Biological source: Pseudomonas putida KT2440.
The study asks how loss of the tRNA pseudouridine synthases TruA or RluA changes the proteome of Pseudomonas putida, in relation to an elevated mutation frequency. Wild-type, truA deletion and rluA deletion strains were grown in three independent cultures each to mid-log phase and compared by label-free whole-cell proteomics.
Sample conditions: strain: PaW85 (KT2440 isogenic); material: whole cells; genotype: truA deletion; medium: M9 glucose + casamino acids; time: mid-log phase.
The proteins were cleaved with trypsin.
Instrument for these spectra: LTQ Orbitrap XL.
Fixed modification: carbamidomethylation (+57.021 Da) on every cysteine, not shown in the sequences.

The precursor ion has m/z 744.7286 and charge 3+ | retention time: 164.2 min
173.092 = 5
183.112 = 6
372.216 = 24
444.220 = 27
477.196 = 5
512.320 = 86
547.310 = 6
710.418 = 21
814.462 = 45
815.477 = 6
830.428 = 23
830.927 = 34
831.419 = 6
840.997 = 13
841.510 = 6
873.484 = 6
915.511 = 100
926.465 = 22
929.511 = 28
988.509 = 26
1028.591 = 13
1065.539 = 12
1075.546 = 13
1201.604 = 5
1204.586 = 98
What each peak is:
ion	m/z
internal TA	173.092
y7 2+	372.216
internal PTYD	477.196
b4	512.320
y5	547.310
b6	710.418
y8	814.462
b7	873.484
y9	915.511
b8	988.509
y10	1028.591
b9	1075.546
b10	1204.586
Candidate: ERILPTYDSELTAPVAESLK
Conf.: 0.99
Monoisotopic mass: 2231.1685 Da | Precursor error: -2.0 ppm | Matched intensity: 71% | Cleavages seen: 10 of 19 | Order not fixed by the main ion series: E1-L4, P5-T6, P14-V15, A16-K20